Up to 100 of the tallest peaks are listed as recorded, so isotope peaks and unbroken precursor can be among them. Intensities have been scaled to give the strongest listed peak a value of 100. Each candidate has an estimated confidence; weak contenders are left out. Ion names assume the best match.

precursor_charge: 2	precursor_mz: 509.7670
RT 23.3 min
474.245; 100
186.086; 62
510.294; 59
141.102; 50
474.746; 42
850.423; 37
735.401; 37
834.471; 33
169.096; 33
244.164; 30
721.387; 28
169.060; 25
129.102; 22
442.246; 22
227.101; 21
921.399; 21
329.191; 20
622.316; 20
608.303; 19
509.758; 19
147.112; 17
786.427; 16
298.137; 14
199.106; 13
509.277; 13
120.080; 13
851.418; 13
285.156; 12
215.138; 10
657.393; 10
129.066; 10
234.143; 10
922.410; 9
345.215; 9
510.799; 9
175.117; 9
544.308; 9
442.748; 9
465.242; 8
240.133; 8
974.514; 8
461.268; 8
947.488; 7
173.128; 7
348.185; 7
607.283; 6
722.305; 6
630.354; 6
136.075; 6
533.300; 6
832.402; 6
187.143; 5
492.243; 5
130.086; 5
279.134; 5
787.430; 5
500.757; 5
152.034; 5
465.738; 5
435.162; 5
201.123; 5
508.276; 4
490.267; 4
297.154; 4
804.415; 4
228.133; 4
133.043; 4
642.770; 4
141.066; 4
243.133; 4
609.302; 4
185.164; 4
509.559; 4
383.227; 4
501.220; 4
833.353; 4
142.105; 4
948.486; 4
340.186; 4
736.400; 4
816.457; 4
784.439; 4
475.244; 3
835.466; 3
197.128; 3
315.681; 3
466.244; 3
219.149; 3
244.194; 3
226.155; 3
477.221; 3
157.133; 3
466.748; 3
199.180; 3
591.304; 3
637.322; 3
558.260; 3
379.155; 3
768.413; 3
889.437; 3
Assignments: y1 = 147.112, y2 = 234.143, y3 = 348.185, y4 = 461.268, y5 = 608.303, y6 = 721.387, y7 = 850.423, y8 = 947.488, y8^2+ = 474.245, b2 = 169.096, b3 = 298.137, b5 = 558.260, y1-H2O = 129.102, y1-NH3 = 130.086, y5-CH4SO = 544.308, y6-CH4SO = 657.393, y7-CH4SO = 786.427, y8-CH4SO^2+ = 442.246, y8-H2O^2+ = 465.242, a2 = 141.102, prec-H2O^2+ = 500.757, internal PEI = 340.186, a2 isotope = 142.105, y8-CH4SO^2+ isotope = 442.748, y8^2+ isotope = 474.746, y8^2+ 2nd isotope = 475.244, y5 isotope = 609.302, y7-CH4SO isotope = 787.430, y8 isotope = 948.486
Likeliest peptide: APEIM[+15.9949]LNSK [99%]
Modified residues: oxidation on M5
Error: +2.9 ppm
Share of listed intensity explained: 42%
Bond coverage: 8 of 8
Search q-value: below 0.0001
Protein match: Mitogen-activated protein kinase mpk-1 (mpk-1, P39745)
Taxon: Caenorhabditis elegans
Observed mass: 1017.519 Da

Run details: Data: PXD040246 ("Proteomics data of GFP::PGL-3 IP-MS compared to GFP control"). The sample is from Caenorhabditis elegans. Proteins were proteolysed with trypsin. Spectra from Orbitrap Exploris 480, fragmentation method HCD.